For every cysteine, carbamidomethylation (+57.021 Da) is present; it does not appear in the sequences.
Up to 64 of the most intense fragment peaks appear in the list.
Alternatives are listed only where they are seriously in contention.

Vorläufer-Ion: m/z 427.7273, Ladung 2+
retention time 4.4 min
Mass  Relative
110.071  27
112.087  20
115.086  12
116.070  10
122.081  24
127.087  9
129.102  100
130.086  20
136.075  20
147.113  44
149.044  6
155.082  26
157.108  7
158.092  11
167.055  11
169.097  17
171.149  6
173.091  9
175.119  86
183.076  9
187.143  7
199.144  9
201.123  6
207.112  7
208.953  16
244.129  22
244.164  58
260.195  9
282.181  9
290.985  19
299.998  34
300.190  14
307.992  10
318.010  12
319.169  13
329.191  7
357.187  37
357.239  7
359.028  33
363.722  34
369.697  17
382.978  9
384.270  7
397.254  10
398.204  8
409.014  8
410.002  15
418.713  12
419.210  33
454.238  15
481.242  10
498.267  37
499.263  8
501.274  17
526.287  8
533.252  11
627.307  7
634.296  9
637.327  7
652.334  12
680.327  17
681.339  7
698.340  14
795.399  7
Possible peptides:
- RAEPPER - 0.99
Elemental formula: C35H59N13O12 | Calculated monoisotopic mass: 853.4406 Da | Precursor error: -0.7 ppm | Explained intensity: 28% | Neutral mass: 853.440 Da
Matched peaks: 112.087 imm R-NH3 | 157.108 y1-H2O | 158.092 y1-NH3 | 175.119 y1 | 329.191 a3 | 357.187 b3 | 419.210 prec-NH3^2 | 454.238 b4 | 481.242 y4-NH3 | 498.267 y4 | 627.307 y5 | 652.334 a6 | 680.327 b6 | 698.340 y6

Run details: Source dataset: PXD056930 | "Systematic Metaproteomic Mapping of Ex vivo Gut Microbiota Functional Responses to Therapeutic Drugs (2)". The study tests how 312 therapeutic compounds affect the metaproteomes of six ex vivo cultured human gut microbiota, looking at functional redundancy and antimicrobial resistance proteins. This deposit holds two label-free runs from the drug-screen plates. Ex vivo fecal microbiota cultured with drugs; proteins trypsin-digested; label-free nanoLC-MS/MS on C18 tip column, 1 h gradient, Orbitrap Exploris 480, DDA top-15 HCD. Experimental condition: organism: human gut metagenome; material: feces (ex vivo cultured gut microbiota). The digest was prepared with trypsin. Which instrument and fragmentation? Orbitrap Exploris 480 and HCD.